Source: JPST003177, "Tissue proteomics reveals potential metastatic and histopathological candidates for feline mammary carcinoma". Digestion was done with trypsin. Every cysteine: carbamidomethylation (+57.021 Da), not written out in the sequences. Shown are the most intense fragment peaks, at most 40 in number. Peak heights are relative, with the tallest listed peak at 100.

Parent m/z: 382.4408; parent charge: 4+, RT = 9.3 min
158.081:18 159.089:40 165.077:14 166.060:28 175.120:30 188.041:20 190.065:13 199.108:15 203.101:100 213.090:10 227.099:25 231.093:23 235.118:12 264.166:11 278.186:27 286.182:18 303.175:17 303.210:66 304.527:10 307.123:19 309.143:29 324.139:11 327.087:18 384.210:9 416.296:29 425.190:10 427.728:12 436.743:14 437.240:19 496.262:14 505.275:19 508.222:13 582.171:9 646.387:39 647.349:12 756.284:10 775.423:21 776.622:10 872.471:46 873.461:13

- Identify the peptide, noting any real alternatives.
  TETWHPETEIKR (0.99)

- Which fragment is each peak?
  y1 175.120 | y2 303.210 | y3 416.296 | y5 646.387 | y6 775.423 | y7 872.471 | y7^2 436.743 | y8^2 505.275 | b2 231.093 | y2-NH3 286.182 | y4-H2O^2 264.166 | y8-H2O^2 496.262 | b2-H2O 213.090 | a2 203.101 | int(HP) 235.118 | int(TWH) 425.190 | imm W 159.089

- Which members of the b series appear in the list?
  b2.

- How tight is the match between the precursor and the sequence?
  Against the calculated m/z of 382.4454, the error is -12.0 ppm.

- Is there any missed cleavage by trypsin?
  The enzyme failed to cut after K11, giving a count of 1.